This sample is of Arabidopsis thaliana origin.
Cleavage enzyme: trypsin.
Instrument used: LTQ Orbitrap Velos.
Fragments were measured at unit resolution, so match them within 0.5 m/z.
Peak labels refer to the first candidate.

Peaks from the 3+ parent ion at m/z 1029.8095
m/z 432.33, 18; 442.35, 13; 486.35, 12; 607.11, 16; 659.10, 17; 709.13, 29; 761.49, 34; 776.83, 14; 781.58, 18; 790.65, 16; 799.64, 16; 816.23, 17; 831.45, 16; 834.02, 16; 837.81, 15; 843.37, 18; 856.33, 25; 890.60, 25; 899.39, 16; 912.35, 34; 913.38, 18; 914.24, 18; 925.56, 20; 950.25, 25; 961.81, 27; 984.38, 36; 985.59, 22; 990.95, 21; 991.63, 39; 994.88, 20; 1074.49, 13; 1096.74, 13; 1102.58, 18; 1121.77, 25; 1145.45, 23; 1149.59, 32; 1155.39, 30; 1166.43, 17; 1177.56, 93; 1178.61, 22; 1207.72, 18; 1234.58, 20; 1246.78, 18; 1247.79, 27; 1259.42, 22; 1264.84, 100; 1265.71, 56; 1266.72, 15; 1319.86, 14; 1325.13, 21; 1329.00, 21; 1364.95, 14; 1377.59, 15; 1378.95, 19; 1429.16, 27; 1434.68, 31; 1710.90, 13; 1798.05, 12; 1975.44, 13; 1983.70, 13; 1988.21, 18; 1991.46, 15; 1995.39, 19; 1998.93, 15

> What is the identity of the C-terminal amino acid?
Arginine, written R.

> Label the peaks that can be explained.
432.33 y4; 486.35 b4; 709.13 b12++; 761.49 y7; 781.58 b7-H2O or b13-H2O++; 790.65 b13++; 799.64 b7; 856.33 b14++; 890.60 y8; 912.35 b15++; 984.38 b17++; 991.63 y9; 1096.74 y19++; 1102.58 y10-H2O; 1145.45 y20++; 1155.39 b20-H2O++; 1177.56 y11; 1178.61 y11 iso1; 1246.78 y12-H2O; 1264.84 y12; 1265.71 y12 iso1; 1319.86 b23-H2O++; 1329.00 b23++; 1710.90 b14

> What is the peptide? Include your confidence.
{"IPFKEPSPDEEFYMISGETEDTIAEGR": "confident"}